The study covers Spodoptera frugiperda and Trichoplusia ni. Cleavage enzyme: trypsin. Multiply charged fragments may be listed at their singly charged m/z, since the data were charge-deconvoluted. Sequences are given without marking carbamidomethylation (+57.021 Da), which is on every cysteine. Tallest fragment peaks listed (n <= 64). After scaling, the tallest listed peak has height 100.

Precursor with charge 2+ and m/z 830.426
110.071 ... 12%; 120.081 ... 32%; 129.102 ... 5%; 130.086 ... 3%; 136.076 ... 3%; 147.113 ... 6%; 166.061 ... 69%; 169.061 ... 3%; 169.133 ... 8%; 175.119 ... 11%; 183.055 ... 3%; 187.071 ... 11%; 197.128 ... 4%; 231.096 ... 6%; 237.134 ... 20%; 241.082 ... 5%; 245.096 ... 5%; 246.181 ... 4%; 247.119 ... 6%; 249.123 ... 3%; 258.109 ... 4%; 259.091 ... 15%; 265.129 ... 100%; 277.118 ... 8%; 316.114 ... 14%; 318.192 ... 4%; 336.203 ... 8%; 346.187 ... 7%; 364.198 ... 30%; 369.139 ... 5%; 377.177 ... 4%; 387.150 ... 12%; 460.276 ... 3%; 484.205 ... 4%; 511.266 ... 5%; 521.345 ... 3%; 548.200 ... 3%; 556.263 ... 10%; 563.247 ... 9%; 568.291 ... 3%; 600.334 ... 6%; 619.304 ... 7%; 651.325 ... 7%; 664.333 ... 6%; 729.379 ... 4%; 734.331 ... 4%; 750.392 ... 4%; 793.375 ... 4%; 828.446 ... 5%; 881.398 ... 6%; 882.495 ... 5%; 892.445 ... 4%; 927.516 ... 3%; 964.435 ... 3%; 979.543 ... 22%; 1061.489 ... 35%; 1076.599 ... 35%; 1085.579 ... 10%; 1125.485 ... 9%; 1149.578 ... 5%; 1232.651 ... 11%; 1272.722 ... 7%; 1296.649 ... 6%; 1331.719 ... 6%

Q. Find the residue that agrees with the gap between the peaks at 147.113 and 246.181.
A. The observed gap, 99.068, agrees with the residue mass of valine (V), 99.068.

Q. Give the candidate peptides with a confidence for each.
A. [Formyl]-HVVFGTVVEGM[Oxidation]DVVK
Chance of being right: 0.85

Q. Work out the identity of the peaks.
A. y(1) at 147.113, y(2) at 246.181, y(4) at 460.276, y(6) at 664.333, y(7) at 793.375, y(8) at 892.445, y(11) at 1149.578, y(12) at 1296.649, b(1) at 166.061, b(2) at 265.129, b(3) at 364.198, b(4) at 511.266, b(5) at 568.291, y(1)-H2O at 129.102, y(1)-NH3 at 130.086, y(6)-CH4SO at 600.334, y(7)-CH4SO at 729.379, y(8)-CH4SO at 828.446, y(9)-CH4SO at 927.516, y(11)-CH4SO at 1085.579, y(12)-CH4SO at 1232.651, y(13)-CH4SO at 1331.719, b(2)-H2O at 247.119, b(3)-H2O at 346.187, b(6)-H2O at 651.325, b(7)-H2O at 750.392, a(2) at 237.134, a(3) at 336.203, EG-H2O internal at 169.061, EG internal at 187.071, H immonium at 110.071, F immonium at 120.081

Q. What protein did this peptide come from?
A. Peptidyl-prolyl cis-trans isomerase (LOC118268330, A0A2H1V328, Spodoptera frugiperda), residues 126 to 140 (shared; other genes: 1).

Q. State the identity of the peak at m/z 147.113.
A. The ion observed at m/z 147.113 is y(1). It represents the last residue (K), charge 1+.